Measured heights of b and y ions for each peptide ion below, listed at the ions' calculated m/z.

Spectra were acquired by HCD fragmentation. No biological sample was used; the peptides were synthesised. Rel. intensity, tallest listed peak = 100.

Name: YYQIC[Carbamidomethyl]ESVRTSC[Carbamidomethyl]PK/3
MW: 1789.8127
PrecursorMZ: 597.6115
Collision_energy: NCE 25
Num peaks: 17
244.166 2 y2
327.134 12 b2
374.692 1 y6++
424.226 1 y7++
455.193 8 b3
467.742 3 y8++
491.228 1 y4
532.264 4 y9++
568.277 1 b4
592.276 5 y5
612.279 27 y10++
668.821 44 y11++
732.850 100 y12++
814.382 21 y13++
934.477 1 y8
1063.520 1 y9
1223.551 1 y10

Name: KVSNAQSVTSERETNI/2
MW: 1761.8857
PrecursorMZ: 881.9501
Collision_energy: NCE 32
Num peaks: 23
228.171 36 b2
246.145 11 y2
315.203 25 b3
429.246 12 b4
500.283 25 b5
628.341 25 b6
632.336 28 y5
644.336 5 b12++
708.857 13 b13++
715.373 11 b7
759.381 25 b14++
761.379 19 y6
814.442 19 b8
816.403 43 b15++
848.411 45 y7
915.489 9 b9
949.458 100 y8
1048.527 41 y9
1135.559 96 y10
1263.618 66 y11
1334.655 36 y12
1448.698 18 y13
1535.730 33 y14

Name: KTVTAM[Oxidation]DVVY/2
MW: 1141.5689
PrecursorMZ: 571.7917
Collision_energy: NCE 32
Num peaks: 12
182.081 100 y1
230.150 2 b2
281.150 19 y2
324.673 9 b6++
329.218 8 b3
382.186 13 b7++
430.266 5 b4
501.303 9 b5
648.339 51 b6
763.365 64 b7
862.434 47 b8
961.502 21 b9

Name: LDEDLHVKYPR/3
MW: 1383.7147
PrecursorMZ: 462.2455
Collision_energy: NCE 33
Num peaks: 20
175.119 12 y1
229.118 20 b2
272.172 27 y2
282.169 1 y4++
331.703 1 y5++
358.161 1 b3
362.169 1 b6++
400.232 57 y6++
435.235 35 y3
456.774 40 y7++
473.188 3 b4
514.288 22 y8++
563.330 70 y4
578.809 43 y9++
586.272 1 b5
636.323 100 y10++
662.398 62 y5
799.457 27 y6
912.541 3 y7
1027.568 3 y8

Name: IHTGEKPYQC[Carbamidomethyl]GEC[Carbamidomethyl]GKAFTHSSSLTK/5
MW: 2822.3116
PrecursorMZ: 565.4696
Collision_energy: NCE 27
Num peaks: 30
147.113 19 y1
248.160 7 y2
251.150 100 b2
352.198 12 b3
380.203 8 y7++
382.208 3 b7++
448.277 5 y4
463.740 3 b8++
475.238 16 y13+++
504.261 3 y9++
527.769 3 b9++
535.309 15 y5
537.259 5 y15+++
538.262 5 b5
590.603 11 y16+++
607.785 10 b10++
622.341 36 y6
632.338 11 y12++
633.289 9 y17+++
636.296 7 b11++
655.298 4 b17+++
688.980 5 b18+++
700.817 9 b12++
712.354 12 y13++
719.995 26 y19+++
759.400 6 y7
776.875 4 y14++
805.386 7 y15++
805.707 4 y21+++
885.401 9 y16++

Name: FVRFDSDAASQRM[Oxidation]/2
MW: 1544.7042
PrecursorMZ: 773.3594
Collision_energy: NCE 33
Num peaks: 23
166.053 11 y1
247.144 19 b2
403.245 28 b3
441.193 3 y8++
450.213 6 y3
505.241 4 b9++
537.245 3 y4
608.282 5 y5
650.291 4 y11++
665.341 71 b5
679.319 41 y6
690.836 49 b12++
752.373 6 b6
794.346 4 y7
867.400 100 b7
881.378 17 y8
938.437 13 b8
996.405 6 y9
1009.474 24 b9
1096.506 13 b10
1143.474 10 y10
1224.564 8 b11
1299.575 3 y11

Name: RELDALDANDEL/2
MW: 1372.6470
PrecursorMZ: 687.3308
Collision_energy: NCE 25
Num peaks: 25
132.102 9 y1
261.145 11 y2
286.151 3 b2
349.695 3 b6++
376.171 8 y3
399.235 9 b3
407.209 13 b7++
442.727 12 b8++
490.214 7 y4
499.749 6 b9++
514.262 16 b4
557.262 54 b10++
561.251 6 y5
585.299 29 b5
621.784 24 b11++
676.278 8 y6
698.383 100 b6
789.362 3 y7
813.410 75 b7
860.400 1 y8
884.447 59 b8
975.427 1 y9
998.490 48 b9
1113.517 61 b10
1242.560 23 b11

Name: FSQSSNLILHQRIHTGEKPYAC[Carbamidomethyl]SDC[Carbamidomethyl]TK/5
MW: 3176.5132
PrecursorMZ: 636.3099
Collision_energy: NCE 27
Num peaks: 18
147.113 32 y1
235.108 87 b2
248.160 6 y2
262.113 6 y4++
363.166 7 b3
408.191 17 y3
551.221 38 y9++
684.319 29 y17+++
730.006 53 y18+++
764.357 25 b7
767.700 100 y19+++
805.395 56 y20+++
841.318 14 y7
843.090 13 y21+++
881.104 13 y22+++
910.115 18 y23+++
939.125 42 y24+++
1101.434 18 y9